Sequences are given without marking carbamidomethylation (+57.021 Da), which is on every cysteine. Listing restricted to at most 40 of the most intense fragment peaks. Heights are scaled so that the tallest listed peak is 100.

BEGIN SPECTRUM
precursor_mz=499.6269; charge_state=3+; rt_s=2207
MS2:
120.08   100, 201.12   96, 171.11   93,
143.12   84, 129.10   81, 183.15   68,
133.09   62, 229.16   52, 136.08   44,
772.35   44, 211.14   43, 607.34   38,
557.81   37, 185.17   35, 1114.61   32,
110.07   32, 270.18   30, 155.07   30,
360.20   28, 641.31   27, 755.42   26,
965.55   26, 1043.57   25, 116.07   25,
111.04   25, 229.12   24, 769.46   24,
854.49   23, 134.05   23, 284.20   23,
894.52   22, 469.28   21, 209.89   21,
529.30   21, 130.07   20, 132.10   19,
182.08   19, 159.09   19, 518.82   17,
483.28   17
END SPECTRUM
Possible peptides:
1) IGIVAGGGRIDKPIM (90%)
Calculated mass: 1495.8545 Da
Intensity explained: 28%
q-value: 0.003
Measured neutral mass: 1495.859 Da
Peptide ends: one end was not made by the enzyme
Peak annotations:
360.20,y3
1043.57,y10
1114.61,y11
557.81,y11^2+
607.34,y12^2+
171.11,b2
284.20,b3
854.49,y7-18
143.12,a2
270.18,int GIV

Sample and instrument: Origin (species): Macrostomum lignano. Proteins were proteolysed with Lys-N. Acquisition details: instrument Q Exactive, fragmentation HCD.